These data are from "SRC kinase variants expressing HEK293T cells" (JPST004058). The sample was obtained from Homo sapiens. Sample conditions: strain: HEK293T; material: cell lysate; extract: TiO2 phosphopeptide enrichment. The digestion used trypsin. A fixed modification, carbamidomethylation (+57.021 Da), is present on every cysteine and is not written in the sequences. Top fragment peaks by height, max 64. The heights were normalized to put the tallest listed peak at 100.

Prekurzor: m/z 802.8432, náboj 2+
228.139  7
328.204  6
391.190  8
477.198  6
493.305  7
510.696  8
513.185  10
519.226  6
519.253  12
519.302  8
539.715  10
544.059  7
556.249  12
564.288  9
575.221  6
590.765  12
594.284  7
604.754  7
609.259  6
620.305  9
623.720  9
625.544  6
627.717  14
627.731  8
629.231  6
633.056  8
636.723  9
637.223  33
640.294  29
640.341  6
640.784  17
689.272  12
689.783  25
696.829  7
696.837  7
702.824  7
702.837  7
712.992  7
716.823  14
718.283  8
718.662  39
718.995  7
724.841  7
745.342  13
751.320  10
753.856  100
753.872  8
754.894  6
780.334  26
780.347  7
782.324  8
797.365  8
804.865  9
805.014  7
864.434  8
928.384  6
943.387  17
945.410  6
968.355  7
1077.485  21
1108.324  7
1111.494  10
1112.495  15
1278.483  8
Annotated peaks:
| m/z | ion |
|---|---|
| 391.190 | y3 |
| 519.253 | y4 |
| 556.249 | y9^2+ |
| 590.765 | y10-H3PO4^2+ |
| 620.305 | y5 |
| 640.294 | y11-H3PO4^2+ |
| 689.272 | y11^2+ |
| 696.829 | y12-H3PO4^2+ |
| 753.856 | prec-H3PO4^2+ |
| 780.334 | y6 |
| 943.387 | y7 |
| 968.355 | b8-NH3 |
| 1111.494 | y9 |
| 1278.483 | y10 |
Interpretation: NLVS[+79.9663]PAYCTQESR [99%]
Modified residues: phosphorylation on S4
Elemental formula: C63H102N19O26PS
Precursor error: +1.0 ppm
Backbone bonds with an ion: 8 of 12
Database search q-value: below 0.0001
Observed mass: 1603.672 Da